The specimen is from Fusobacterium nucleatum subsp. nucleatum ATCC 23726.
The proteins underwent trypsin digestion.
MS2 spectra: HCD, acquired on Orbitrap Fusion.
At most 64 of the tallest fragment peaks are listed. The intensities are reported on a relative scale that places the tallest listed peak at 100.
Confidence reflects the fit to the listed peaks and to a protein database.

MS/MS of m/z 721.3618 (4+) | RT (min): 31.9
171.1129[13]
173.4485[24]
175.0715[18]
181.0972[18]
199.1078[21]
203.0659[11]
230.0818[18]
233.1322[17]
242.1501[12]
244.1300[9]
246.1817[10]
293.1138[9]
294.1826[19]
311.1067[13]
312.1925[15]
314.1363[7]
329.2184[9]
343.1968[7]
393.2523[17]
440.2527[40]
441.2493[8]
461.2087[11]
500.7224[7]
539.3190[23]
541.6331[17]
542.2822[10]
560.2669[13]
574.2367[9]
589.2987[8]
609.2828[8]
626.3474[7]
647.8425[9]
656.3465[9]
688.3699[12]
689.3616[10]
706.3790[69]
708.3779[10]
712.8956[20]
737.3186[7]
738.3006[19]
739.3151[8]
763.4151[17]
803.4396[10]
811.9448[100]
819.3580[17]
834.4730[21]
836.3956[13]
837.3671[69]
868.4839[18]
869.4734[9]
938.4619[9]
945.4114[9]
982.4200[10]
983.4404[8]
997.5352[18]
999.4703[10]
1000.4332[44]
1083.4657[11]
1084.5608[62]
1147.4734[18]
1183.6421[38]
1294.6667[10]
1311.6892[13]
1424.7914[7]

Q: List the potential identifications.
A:
1. DSN[+0.9840]KYEVYM[+15.9949]LPTLQVSYKPTDFVK | fairly high

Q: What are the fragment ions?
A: 246.18 y2+, 393.25 y3+, 706.38 y6+, 834.47 y7+, 997.54 y8+, 1084.56 y9+, 1183.64 y10+, 1311.69 y11+, 656.35 y11++, 1424.79 y12+, 712.90 y12++, 763.42 y13++, 811.94 y14++, 541.63 y14+++, 868.48 y15++, 203.07 b2+, 738.30 b6+, 837.37 b7+, 1000.43 b8+, 500.72 b8++, 1147.47 b9+, 574.24 b9++, 688.37 y6-H2O+, 689.36 y6-NH3+, 1294.67 y11-NH3+, 647.84 y11-NH3++, 803.44 y14-NH3++, 819.36 b7-H2O+, 982.42 b8-H2O+, 1083.47 b9-CH4SO+, 175.07 a2+, 171.11 int(PT-CO), 181.10 int(PT-H2O), 199.11 int(PT), 242.15 int(LQ), 244.13 int(N[+0.9840]K), 293.11 int(YE), 294.18 int(LPT-H2O), 311.11 int(YM[+15.9949]), 312.19 int(LPT), 314.14 int(PTD), 343.20 int(TLQ), 440.25 int(PTLQ), 539.32 int(PTLQV)

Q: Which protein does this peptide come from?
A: Major outer membrane protein (HMPREF0397_1003, D5RCR8), residues 308 to 331.

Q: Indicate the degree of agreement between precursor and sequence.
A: The theoretical value, m/z 721.3597, yields a relative error of +3.0 ppm.